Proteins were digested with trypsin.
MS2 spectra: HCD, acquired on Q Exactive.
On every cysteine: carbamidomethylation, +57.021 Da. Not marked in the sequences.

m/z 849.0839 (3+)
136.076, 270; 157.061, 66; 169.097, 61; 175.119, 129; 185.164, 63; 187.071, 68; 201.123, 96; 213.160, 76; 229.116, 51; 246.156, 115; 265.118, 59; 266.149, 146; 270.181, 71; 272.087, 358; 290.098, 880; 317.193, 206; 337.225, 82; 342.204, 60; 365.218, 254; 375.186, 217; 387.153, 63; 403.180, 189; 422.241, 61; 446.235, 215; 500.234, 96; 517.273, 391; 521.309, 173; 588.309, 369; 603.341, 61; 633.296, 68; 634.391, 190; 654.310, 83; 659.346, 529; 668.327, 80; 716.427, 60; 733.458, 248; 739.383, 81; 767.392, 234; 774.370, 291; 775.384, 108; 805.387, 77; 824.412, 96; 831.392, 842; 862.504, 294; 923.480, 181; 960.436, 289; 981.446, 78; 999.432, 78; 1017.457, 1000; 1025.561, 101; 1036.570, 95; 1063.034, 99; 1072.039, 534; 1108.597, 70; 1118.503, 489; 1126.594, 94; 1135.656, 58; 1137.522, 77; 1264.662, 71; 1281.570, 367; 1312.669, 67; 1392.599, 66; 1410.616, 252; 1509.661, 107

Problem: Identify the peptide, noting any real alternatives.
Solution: SSDLPPAVGVLVEYTGEGDAAAEAAR - near certain, 99%

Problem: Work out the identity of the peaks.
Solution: immonium Y = 136.076, b2-H2O = 157.061, int PA = 169.097, y1 = 175.119, int VL-CO = 185.164, int GE = 187.071, int DL-CO = 201.123, int VL = 213.160, int DL = 229.116, y2 = 246.156, int YT = 265.118, int PPA = 266.149, int GVL = 270.181, b3-H2O = 272.087, b3 = 290.098, y3 = 317.193, int LVE = 342.204, int PPAV = 365.218, a4 = 375.186, b4 = 403.180, int PPAVG = 422.241, y4 = 446.235, b5 = 500.234, y5 = 517.273, int PPAVGV = 521.309, y6 = 588.309, y7 = 659.346, b7 = 668.327, b8 = 767.392, y8 = 774.370, b9 = 824.412, y9 = 831.392, b10 = 923.480, y10 = 960.436, y11 = 1017.457, b11 = 1036.570, y22-H2O²⁺ = 1063.034, y22²⁺ = 1072.039, y12 = 1118.503, b13 = 1264.662, y13 = 1281.570, y14-H2O = 1392.599, y14 = 1410.616, y15 = 1509.661

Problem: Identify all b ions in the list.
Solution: b3, b4, b5, b7, b8, b9, b10, b11 and b13.

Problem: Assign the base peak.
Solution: The identity of the m/z 1017.457 peak is y11: the last 11 residues (GEGDAAAEAAR), charge 1+.